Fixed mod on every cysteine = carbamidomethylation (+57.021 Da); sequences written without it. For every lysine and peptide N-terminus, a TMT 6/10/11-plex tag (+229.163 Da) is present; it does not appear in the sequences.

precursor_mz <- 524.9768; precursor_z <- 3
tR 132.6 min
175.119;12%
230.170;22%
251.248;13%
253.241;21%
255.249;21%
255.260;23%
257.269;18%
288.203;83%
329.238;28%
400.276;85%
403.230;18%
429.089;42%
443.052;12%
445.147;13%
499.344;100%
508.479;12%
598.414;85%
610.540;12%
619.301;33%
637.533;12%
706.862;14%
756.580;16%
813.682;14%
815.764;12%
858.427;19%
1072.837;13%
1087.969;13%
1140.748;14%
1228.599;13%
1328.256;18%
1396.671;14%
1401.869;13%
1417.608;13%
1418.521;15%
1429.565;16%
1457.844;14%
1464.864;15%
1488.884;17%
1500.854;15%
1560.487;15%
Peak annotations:
* 499.344 = b3
* 400.276 = b2
* 598.414 = b4
* 288.203 = y2
* 619.301 = y5
* 329.238 = b1
* 230.170 = intact tag
* 858.427 = y8-H2O
* 403.230 = y3
* 175.119 = y1
Proposed peptide: VAVVVGTVTDDIR
Confidence: 0.99
PTMs: only the fixed ones | Molecular formula: C66[13C]4H122N17[15N]O22 | Cleavages seen: 8 of 12 | Order taken from the database: V5-V8, T9-D10

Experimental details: Biological source: Cyprinodon variegatus. Recorded for this sample: run type: fraction series; material: liver; sex: male; TMT mix: 5 ethinyl estradiol 100 ng/L pools and 5 solvent control (DMSO) pools; time: 7 days exposure. Proteolysis: trypsin. Instrument of acquisition: LTQ Orbitrap Elite.